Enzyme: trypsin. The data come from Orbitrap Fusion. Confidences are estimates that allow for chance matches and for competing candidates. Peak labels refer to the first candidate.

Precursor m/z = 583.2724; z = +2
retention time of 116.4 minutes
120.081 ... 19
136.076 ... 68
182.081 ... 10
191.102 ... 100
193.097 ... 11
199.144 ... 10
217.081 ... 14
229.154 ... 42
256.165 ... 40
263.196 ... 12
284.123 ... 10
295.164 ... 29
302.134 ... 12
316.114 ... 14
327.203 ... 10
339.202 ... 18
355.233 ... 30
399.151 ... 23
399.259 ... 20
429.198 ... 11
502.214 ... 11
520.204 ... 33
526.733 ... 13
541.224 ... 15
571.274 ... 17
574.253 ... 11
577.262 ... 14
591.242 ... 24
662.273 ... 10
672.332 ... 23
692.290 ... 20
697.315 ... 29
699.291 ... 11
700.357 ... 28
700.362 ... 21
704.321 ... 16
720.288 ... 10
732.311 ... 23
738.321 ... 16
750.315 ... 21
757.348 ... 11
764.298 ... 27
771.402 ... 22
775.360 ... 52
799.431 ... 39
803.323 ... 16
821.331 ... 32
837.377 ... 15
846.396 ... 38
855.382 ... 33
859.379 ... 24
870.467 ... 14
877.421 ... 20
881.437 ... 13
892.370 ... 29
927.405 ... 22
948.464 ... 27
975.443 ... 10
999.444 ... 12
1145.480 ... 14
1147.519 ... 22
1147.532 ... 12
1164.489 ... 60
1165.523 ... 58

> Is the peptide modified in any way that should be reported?
Modifications to report: none.

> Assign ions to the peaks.
120.08 imm. F | 191.10 y2 | 256.17 b3 | 302.13 y3-H2O | 316.11 AED internal | 327.20 b4 | 429.20 LAED internal | 571.27 b6 | 577.26 y6-H2O | 692.29 y7-H2O | 757.35 b8-H2O | 775.36 b8 | 821.33 y8-H2O | 846.40 b9 | 892.37 y9-H2O | 975.44 b10

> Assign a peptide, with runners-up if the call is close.
AALAEDFGAETA
Confidence: 99%